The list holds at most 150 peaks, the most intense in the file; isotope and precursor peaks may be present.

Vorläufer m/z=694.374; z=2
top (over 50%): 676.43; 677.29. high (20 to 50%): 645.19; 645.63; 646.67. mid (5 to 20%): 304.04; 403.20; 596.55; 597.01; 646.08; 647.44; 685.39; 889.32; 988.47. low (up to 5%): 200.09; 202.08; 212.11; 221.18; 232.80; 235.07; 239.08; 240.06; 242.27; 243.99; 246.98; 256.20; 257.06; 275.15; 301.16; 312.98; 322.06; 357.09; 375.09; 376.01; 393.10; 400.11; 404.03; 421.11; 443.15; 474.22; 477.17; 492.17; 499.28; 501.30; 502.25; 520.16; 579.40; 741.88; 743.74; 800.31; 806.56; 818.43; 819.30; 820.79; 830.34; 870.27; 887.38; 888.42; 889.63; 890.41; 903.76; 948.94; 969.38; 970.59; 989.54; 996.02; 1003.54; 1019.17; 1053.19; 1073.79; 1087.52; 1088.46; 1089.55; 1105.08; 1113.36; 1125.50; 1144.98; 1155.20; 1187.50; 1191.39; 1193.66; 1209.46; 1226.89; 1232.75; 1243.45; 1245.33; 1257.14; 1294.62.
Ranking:
#1 SNVVVAETSPEKK (90%)
PTMs: none
Monoisotopic mass: 1386.7355 Da
Explained intensity: 10%
Bond coverage: 4 of 12
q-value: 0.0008
Order not shown by the fragments: S1-V3, A6-S9, P10-K13
Assignments: 501.30 y(4), 889.32 y(8), 988.47 y(9), 1087.52 y(10), 301.16 b(3), 400.11 b(4), 499.28 b(5), 257.06 y(2)-H2O, 685.39 precursor-H2O++, 989.54 y(9) M+1, 1088.46 y(10) M+1

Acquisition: The sample was obtained from Saccharomyces cerevisiae. Conditions of this sample: material: Rad3-protein A immunoprecipitate (TFIIH) from whole-cell extract; medium: CSM minus leucine; extract: IgG pull-down, TEV elution, trypsin digest. The proteins were cleaved with trypsin. The data come from Orbitrap Eclipse. MS2 resolution: low (0.5 m/z tolerance).